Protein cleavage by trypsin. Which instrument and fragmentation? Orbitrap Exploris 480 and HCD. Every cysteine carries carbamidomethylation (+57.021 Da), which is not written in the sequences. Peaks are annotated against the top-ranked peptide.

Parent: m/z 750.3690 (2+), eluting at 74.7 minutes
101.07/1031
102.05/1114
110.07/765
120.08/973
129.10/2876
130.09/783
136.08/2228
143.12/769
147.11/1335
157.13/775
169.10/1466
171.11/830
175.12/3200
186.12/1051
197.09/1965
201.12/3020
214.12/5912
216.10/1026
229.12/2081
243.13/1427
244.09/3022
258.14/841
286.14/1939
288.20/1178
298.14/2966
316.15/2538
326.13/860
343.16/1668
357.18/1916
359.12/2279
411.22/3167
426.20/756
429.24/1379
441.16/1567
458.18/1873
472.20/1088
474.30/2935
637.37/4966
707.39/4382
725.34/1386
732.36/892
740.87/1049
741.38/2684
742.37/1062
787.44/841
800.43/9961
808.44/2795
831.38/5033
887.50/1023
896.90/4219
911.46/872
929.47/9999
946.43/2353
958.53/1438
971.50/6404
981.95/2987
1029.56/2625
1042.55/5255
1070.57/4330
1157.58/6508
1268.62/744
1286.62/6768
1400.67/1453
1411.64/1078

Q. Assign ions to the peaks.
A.
m/z 102.05: immonium E
m/z 136.08: immonium Y
m/z 175.12: y1
m/z 186.12: a2
m/z 197.09: b2-NH3
m/z 214.12: b2
m/z 216.10: internal NE-CO
m/z 243.13: internal LE
m/z 244.09: internal NE
m/z 288.20: y2
m/z 326.13: b3-NH3
m/z 343.16: b3
m/z 359.12: internal NED
m/z 441.16: b4-NH3
m/z 458.18: b4
m/z 472.20: internal NEDL
m/z 474.30: y4
m/z 637.37: y5
m/z 800.43: y6
m/z 911.46: y7-H2O
m/z 929.47: y7
m/z 1042.55: y8
m/z 1157.58: y9
m/z 1268.62: y10-H2O
m/z 1286.62: y10
m/z 1400.67: y11

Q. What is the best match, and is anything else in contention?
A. VNEDLEYYSVIR
Conf.: 0.99
Looks chimeric with: DLSIVYTPLHGAGR (2+), giving b2 229.12, b3 316.15, b4 429.24, y7 707.39, y8 808.44, y9 971.50, y10 1070.57